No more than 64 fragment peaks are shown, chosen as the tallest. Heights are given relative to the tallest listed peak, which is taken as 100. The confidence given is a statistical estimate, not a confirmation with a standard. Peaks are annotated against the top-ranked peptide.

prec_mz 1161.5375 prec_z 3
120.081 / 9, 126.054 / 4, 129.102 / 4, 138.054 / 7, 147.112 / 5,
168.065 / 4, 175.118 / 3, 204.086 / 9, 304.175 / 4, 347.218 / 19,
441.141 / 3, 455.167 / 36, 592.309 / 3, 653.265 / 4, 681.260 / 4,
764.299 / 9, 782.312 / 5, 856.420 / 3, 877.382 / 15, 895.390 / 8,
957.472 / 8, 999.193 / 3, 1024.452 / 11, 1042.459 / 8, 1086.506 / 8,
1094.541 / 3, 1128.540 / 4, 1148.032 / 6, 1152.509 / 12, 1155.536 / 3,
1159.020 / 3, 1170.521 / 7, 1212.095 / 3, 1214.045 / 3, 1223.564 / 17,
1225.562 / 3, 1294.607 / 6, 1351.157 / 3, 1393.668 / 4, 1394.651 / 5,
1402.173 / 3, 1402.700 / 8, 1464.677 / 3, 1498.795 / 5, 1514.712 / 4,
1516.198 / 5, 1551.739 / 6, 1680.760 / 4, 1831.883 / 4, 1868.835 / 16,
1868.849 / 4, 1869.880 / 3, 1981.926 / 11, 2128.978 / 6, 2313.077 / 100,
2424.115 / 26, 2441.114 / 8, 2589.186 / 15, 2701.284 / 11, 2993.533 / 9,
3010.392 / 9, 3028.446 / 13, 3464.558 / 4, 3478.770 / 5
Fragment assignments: 147.112 is y1 +K | 592.309 is y5 | 856.420 is y7 +TY | 957.472 is y8 +T | 1086.506 is y9 +E | 1223.564 is y10 +H | 1393.668 is y12 +GI | 1551.739 is y14 +SA | 1680.760 is y15 +E | 1868.849 is y17 +GM | 1981.926 is y18 +I | 2128.978 is y19 +F | 2313.077 is y21 +PS | 2441.114 is y22 +Q | 1294.607 is y23²⁺ +F | 2701.284 is y24 +L | 1351.157 is y24²⁺ | 3028.446 is y27 +PET | 1514.712 is y27²⁺ | 304.175 is b2 +FR | 455.167 is b3 +C[+47.9847] | 681.260 is b5 +PE | 782.312 is b6 +T | 895.390 is b7 +L | 1042.459 is b8 +F | 1170.521 is b9 +Q | 129.102 is y1-H2O | 1148.032 is y21-H2O²⁺ | 2424.115 is y22-NH3 | 3010.392 is y27-H2O | 764.299 is b6-H2O | 877.382 is b7-H2O | 1024.452 is b8-H2O | 1152.509 is b9-H2O | 653.265 is a5 | 1155.536 is prec-H2O³⁺ | 120.081 is imm F
Interpretation: FRC[+47.9847]PETLFQPSFIGMESAGIHETTYNSIMK (confidence 90%)
Modifications: trioxidation on C3 | Elemental formula: C153H232N38O49S3 | Calculated monoisotopic mass: 3481.5992 Da | Mass error: -2.5 ppm | Share of listed intensity explained: 72% | Bonds covered: 19 of 29 | Order taken from the database: F1-R2, P4-E5, P10-S11, G14-M15, S17-A18, G19-I20, T24-Y25, N26-M29

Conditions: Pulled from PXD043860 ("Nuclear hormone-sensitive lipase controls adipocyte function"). Sample from Homo sapiens. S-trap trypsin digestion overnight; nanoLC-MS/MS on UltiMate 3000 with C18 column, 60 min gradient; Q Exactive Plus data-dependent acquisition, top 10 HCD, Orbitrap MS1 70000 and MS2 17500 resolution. Digestion protease: trypsin. Peaks come from MaxQuant's processed lists, in which most multiply charged fragments are given as 1+.